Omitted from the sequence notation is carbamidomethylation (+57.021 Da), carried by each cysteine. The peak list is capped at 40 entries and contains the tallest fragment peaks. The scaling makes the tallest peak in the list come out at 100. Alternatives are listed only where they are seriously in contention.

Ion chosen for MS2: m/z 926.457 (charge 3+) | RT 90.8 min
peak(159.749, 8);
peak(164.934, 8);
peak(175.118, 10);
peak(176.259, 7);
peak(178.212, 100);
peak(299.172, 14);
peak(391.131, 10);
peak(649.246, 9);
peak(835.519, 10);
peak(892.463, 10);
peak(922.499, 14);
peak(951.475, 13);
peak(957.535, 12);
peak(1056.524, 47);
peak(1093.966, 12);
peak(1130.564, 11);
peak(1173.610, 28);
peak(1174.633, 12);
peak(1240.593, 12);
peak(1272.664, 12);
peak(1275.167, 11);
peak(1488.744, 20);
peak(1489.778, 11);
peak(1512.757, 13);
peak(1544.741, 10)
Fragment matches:
m/z 175.118: y1 +R
m/z 957.535: y7
m/z 1173.610: y9 +SE
m/z 1272.664: y10 +V
m/z 1488.744: y12 +SE
m/z 1056.524: y17++
m/z 299.172: b3 +LGQ
Possible sequences:
1. LGQYGFPNPEWSEVSEDAK[GG]QLIR (probable, 90%)
Chemical formula: C124H185N33O40
Intensity explained: 34%
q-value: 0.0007
Source protein: MAP kinase-activated protein kinase 3 (MAPKAPK3, Q16644)
Taxon: Homo sapiens
Residues whose order the peaks leave open: L1-Q3, Y4-F6, P7-W11, S12-E13, S15-E16, D17-I22

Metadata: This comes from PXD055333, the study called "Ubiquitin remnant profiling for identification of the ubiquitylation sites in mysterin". The sample was prepared from Homo sapiens. The sample: strain: HEK293T; material: cells; genotype: mysterin RING finger mutant (H4014N) overexpression; extract: K-ε-GG ubiquitin remnant peptide enrichment. Proteolytic enzyme: trypsin. MS/MS on Orbitrap Fusion Lumos, fragmentation by HCD.